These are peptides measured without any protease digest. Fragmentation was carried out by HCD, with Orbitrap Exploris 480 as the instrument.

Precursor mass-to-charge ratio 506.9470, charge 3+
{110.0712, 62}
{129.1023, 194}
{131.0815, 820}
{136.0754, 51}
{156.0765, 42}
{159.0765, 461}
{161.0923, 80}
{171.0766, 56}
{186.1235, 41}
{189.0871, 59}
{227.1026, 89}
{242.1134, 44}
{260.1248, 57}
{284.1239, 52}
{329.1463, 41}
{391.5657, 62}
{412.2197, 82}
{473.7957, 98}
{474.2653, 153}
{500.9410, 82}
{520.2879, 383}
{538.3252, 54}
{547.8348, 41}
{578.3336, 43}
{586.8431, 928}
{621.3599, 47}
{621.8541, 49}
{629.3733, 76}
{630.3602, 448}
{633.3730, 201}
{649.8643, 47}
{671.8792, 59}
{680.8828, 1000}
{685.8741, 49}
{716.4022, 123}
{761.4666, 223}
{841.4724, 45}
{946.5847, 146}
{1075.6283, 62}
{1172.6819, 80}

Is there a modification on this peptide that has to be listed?
No modification to report.

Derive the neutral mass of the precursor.
1517.819 Da, obtained as 3 × (m/z − 1.00728).

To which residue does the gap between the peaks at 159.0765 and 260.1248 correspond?
The spacing comes out at 101.0483. That corresponds to threonine (T), residue mass 101.0477.

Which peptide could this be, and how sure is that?
SATSPEGKKLPRTF
Probability correct: 99%
Competing matches: none close

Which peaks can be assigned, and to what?
y12^2 = 680.8828, y10^2 = 586.8431, a2 = 131.0815, b2 = 159.0765, y11^2 = 630.3602, y4 = 520.2879, y6 = 761.4666, y5 = 633.3730, y8 = 946.5847, y13^2 = 716.4022, y8^2 = 473.7957, internal PE = 227.1026, internal PEGK = 412.2197, parent-H2O^3 = 500.9410, y10 = 1172.6819, internal TS-CO = 161.0923, y9 = 1075.6283, internal TS = 189.0871, y12-H2O^2 = 671.8792, b3 = 260.1248, internal TS-H2O = 171.0766, internal PEG = 284.1239, y11-H2O^2 = 621.3599, b3-H2O = 242.1134, y10-NH3^2 = 578.3336, b4-H2O = 329.1463, internal GK = 186.1235